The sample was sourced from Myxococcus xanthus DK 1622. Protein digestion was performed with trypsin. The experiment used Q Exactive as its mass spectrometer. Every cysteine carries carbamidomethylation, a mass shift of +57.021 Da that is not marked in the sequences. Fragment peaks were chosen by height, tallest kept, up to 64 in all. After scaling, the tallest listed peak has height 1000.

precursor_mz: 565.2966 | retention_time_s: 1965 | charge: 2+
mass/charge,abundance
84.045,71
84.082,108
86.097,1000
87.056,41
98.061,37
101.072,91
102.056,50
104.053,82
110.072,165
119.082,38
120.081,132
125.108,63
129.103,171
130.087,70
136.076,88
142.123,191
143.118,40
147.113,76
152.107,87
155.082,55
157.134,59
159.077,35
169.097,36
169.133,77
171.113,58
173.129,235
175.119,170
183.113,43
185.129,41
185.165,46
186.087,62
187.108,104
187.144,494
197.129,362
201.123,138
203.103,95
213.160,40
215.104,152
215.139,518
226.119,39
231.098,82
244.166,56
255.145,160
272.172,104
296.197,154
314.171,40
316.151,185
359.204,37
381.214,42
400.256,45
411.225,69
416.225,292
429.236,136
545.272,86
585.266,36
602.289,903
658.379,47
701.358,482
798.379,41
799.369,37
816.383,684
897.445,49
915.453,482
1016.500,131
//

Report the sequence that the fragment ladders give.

The 2+ precursor at m/z 565.2966 corresponds to a neutral mass of 1128.579 Da.

y series from the C-terminal end, starting value H2O + H+ (19.018):
y1 175.119: +156.101 = R
y2 272.172: +97.053 = P
y3 359.204: +87.032 = S
y4 416.225: +57.021 = G
y5 545.272: +129.047 = E
y6 602.289: +57.017 = G
y7 701.358: +99.069 = V
y8 816.383: +115.025 = D
y9 915.453: +99.070 = V
y10 1016.500: +101.047 = T
Remainder from the last y ion to MH+: 113.09 = L/I

b series (read from the N-terminus; start 1.007, a proton):
b2 215.139: +214.132 = maybe L/I + T; order not shown
b4 429.236: +214.097 = maybe D + V; order not shown

For the matched peptide, LTVDVGEGSPR, the calculated mass is 1128.578 Da. Note that the steps do not separate L from I.

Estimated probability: 99%
Ions assigned: 175.119 y1; 272.172 y2; 359.204 y3; 416.225 y4; 545.272 y5; 602.289 y6; 701.358 y7; 816.383 y8; 915.453 y9; 1016.500 y10; 215.139 b2; 429.236 b4; 255.145 y2-NH3; 585.266 y6-NH3; 798.379 y8-H2O; 897.445 y9-H2O; 197.129 b2-H2O; 296.197 b3-H2O; 411.225 b4-H2O; 187.144 a2; 173.129 internal TV-CO; 183.113 internal TV-H2O; 187.108 internal VD-CO; 201.123 internal TV; 215.104 internal VD; 314.171 internal VDV; 316.151 internal TVD; 84.045 imm E-H2O; 86.097 imm L/I; 102.056 imm E